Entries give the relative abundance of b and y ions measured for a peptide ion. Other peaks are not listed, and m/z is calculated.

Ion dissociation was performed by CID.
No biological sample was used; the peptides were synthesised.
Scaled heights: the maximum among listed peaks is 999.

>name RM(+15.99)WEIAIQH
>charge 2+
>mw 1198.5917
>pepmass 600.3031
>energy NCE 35
# ProductMz	int	label
284.135	80	y2
366.679	10	b5^2
397.219	100	y3
402.197	100	b6^2
458.739	60	b7^2
468.257	110	y4
490.223	30	b3
522.253	30	y8^2
581.341	80	y5
619.266	90	b4
732.350	170	b5
803.387	320	b6
896.462	10	y7
916.471	599	b7
1043.498	20	y8
1044.530	999	b8
//

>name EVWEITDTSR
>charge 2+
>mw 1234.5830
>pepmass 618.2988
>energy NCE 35
# ProductMz	int	label
229.118	37	b2
262.151	73	y2
363.199	73	y3
411.204	12	y7^2
415.198	49	b3
478.226	353	y4
504.243	500	y8^2
544.240	256	b4
553.777	85	y9^2
579.273	999	y5
657.324	183	b5
692.357	500	y6
758.372	85	b6
821.400	280	y7
873.399	24	b7
974.447	85	b8
1007.479	268	y8
1061.479	73	b9
1106.548	49	y9
//

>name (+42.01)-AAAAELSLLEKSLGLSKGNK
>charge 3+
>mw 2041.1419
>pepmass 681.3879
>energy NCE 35
# ProductMz	int	label
256.129	120	b3
318.177	10	y3
323.698	10	y6^2
327.166	80	b4
352.208	20	y7^2
408.751	20	y8^2
446.272	10	y4
452.267	10	y9^2
456.209	100	b5
516.314	40	y10^2
533.304	40	y5
569.293	60	b6
570.319	30	b11^2
580.835	50	y11^2
613.835	30	b12^2
637.377	140	y12^2
646.388	50	y6
656.325	40	b7
693.919	70	y13^2
698.888	30	b14^2
703.410	130	y7
737.435	260	y14^2
755.430	10	b15^2
769.409	30	b8
793.977	320	y15^2
798.946	10	b16^2
816.494	20	y8
858.499	689	y16^2
862.993	10	b17^2
882.493	30	b9
891.504	10	b18^2
894.017	999	y17^2
903.526	40	y9
929.536	410	y18^2
948.525	80	b19^2
965.054	180	y19^2
1011.536	10	b10
1226.663	20	b12
//

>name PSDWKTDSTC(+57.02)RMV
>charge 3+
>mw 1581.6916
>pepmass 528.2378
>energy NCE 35
# ProductMz	int	label
185.092	43	b2
249.127	195	y2
283.133	22	y4^2
300.119	76	b3
307.650	22	b5^2
358.174	22	b6^2
377.173	11	y6^2
405.228	33	y3
415.688	174	b7^2
434.686	33	y7^2
459.204	33	b8^2
485.210	87	y8^2
486.198	76	b4
549.258	54	y9^2
565.258	98	y4
614.293	98	b5
642.297	413	y10^2
666.306	76	y5
667.793	33	b11^2
699.811	576	y11^2
715.341	43	b6
733.314	98	b12^2
743.327	999	y12^2
753.338	174	y6
830.368	11	b7
868.365	76	y7
969.413	87	y8
//

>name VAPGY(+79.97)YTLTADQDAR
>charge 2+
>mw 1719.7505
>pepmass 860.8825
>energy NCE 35
# ProductMz	int	label
489.242	20	y4
604.269	30	y5
675.306	30	y6
731.280	20	b6
776.353	999	y7
811.348	50	y14^2
832.328	20	b7
889.437	20	y8
945.412	40	b8
990.485	20	y9
1046.459	10	b9
1117.497	20	b10
1153.548	20	y10
1475.609	10	b13
//